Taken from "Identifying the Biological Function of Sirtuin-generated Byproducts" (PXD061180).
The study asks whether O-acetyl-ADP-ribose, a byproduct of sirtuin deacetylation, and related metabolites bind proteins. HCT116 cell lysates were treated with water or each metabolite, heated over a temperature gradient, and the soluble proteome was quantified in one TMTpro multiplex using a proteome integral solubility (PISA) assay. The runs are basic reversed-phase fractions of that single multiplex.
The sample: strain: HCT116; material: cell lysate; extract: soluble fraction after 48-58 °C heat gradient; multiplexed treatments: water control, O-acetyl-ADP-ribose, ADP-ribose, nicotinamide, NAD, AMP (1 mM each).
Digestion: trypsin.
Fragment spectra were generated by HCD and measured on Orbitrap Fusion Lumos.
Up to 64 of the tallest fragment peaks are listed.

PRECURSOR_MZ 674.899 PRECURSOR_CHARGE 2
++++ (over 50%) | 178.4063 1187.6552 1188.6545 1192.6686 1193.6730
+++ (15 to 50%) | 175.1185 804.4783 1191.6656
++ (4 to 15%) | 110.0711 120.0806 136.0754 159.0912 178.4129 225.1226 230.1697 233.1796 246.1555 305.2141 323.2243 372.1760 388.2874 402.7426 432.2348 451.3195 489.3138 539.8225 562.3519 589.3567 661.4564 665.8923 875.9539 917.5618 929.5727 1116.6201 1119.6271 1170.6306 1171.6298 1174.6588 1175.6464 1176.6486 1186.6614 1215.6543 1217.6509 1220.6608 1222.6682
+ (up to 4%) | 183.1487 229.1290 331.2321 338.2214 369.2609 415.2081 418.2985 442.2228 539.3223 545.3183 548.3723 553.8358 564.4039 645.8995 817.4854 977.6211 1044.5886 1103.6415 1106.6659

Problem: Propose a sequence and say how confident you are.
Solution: (+42.01)-SIEK(+304.21)IWAR
Probability correct: 99%

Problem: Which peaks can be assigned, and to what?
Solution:
y1: 175.1185
b4: 804.4783
b5: 917.5618
W immonium: 159.0912
y5^2: 489.3138
intact tag: 305.2141
b4^2: 402.7426
prec-H2O^2: 665.8923
y3: 432.2348
b2-H2O: 225.1226
b3: 372.1760
y2: 246.1555
b6: 1103.6415
y4: 545.3183
y6^2: 553.8358
y3-NH3: 415.2081
y2-NH3: 229.1290
y5: 977.6211
y6: 1106.6659

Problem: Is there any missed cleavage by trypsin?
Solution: No cut occurred after K4, so the count is 1.

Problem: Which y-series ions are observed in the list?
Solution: y1, y2, y3, y4, y5 and y6.